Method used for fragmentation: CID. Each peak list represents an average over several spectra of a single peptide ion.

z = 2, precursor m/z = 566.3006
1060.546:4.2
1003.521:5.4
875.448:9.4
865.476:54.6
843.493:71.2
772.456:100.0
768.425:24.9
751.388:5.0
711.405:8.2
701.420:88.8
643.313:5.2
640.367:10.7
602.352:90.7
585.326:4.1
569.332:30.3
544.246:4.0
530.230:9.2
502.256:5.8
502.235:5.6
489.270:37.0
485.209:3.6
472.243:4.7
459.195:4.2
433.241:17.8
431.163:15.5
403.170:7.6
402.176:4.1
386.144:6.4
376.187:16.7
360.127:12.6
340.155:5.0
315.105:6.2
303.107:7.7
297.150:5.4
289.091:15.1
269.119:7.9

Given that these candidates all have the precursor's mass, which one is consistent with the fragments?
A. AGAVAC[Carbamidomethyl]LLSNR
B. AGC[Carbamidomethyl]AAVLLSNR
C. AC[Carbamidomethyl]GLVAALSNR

Pick B, AGC[Carbamidomethyl]AAVLLSNR.

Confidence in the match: firm, 99%
What each peak is: 289.091: b3 | 303.107: int(C[Carbamidomethyl]AA) | 360.127: b4 | 376.187: y3 | 402.176: int(C[Carbamidomethyl]AAV) | 403.170: a5 | 431.163: b5 | 472.243: y4-NH3 | 489.270: y4 | 502.235: a6 | 530.230: b6 | 585.326: y5-NH3 | 602.352: y5 | 643.313: b7 | 701.420: y6 | 772.456: y7 | 843.493: y8 | 1003.521: y9 | 1060.546: y10